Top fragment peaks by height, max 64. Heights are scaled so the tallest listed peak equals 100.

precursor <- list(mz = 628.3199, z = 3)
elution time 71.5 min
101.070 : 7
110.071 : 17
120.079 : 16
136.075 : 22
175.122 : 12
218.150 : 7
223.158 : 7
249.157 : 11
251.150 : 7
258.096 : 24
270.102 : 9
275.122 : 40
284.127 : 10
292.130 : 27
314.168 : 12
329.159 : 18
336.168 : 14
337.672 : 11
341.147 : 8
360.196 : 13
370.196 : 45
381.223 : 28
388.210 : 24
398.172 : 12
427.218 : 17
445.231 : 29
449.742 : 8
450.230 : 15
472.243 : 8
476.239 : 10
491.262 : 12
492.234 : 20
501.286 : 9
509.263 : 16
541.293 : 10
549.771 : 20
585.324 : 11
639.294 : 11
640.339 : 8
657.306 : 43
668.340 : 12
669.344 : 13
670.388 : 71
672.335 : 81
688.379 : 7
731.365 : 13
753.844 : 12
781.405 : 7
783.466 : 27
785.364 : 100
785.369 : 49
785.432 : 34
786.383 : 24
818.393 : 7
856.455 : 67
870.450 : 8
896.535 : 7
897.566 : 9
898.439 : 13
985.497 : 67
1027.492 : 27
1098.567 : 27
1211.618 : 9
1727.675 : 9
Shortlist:
1. HHIGPDQIEALYQYAK (prob. 99%)
Mods: none
Calculated mass: 1881.9373 Da
Explained intensity: 52%
Cleavages seen: 10 of 15
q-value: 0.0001
Peak identities: 218.150 = y2, 672.335 = y5, 856.455 = y7, 985.497 = y8, 1098.567 = y9, 275.122 = b2, 388.210 = b3, 445.231 = b4, 657.306 = b6, 329.159 = b6^2, 785.369 = b7, 898.439 = b8, 1027.492 = b9, 549.771 = b10^2, 1211.618 = b11, 491.262 = y4-H2O, 370.196 = b3-H2O, 427.218 = b4-H2O, 639.294 = b6-H2O, 251.150 = internal-HI, 292.130 = internal-YQ, 314.168 = internal-IEA, 341.147 = internal-PDQ, 101.070 = Imm-Q, 110.071 = Imm-H, 136.075 = Imm-Y

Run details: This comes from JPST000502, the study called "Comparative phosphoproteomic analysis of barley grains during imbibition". Recorded for this sample: organism: Hordeum vulgare; strain: Golden Promise; material: embryo; extract: phosphopeptide enrichment (HAMMOC, titania). The proteins underwent trypsin digestion. Instrument for these spectra: TripleTOF 5600.